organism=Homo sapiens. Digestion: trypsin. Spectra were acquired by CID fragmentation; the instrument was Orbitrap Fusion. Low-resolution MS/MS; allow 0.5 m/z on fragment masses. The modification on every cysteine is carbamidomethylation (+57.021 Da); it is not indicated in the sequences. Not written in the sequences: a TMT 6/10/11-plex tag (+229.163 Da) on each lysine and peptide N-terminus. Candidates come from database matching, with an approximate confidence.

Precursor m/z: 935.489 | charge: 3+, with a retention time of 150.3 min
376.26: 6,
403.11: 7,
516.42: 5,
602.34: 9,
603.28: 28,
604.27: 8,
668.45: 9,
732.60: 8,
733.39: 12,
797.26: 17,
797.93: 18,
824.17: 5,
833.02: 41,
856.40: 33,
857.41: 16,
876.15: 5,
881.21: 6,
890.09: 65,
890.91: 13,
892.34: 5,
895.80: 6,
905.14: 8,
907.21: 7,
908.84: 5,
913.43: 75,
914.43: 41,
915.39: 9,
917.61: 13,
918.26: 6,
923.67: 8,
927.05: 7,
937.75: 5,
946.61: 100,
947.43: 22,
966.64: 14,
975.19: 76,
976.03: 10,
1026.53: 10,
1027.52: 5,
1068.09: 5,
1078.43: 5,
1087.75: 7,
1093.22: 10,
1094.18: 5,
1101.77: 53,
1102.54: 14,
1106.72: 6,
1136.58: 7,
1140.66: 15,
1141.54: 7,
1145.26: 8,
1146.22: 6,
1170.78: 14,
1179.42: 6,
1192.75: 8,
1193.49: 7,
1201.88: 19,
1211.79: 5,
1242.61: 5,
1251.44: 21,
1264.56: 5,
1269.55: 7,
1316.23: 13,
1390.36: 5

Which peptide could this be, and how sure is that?
- TLDHYLYEAEEANLGPGVSIVER (fairly high)

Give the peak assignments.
{"403.11": "y3", "603.28": "y5", "856.40": "y8", "913.43": "y9", "1026.53": "y10", "1140.66": "y11", "1264.56": "b8", "668.45": "b9++", "797.26": "b11++", "833.02": "b12++", "890.09": "b13++", "946.61": "b14++", "975.19": "b15++", "1101.77": "b18++", "1145.26": "b19++", "1201.88": "b20++", "1251.44": "b21++", "1192.75": "b20-H2O++", "604.27": "y5 iso1", "857.41": "y8 iso1", "914.43": "y9 iso1", "1027.52": "y10 iso1", "1141.54": "y11 iso1"}

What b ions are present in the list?
b8, b9, b11, b12, b13, b14, b15, b18, b19, b20 and b21.

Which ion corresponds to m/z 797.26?
m/z 797.26: b11++, the first 11 residues (TLDHYLYEAEE), charge 2+.

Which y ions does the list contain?
y3, y5, y8, y9, y10 and y11.

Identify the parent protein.
Laminin subunit beta-1 (LAMB1, P07942), residues 551 to 573.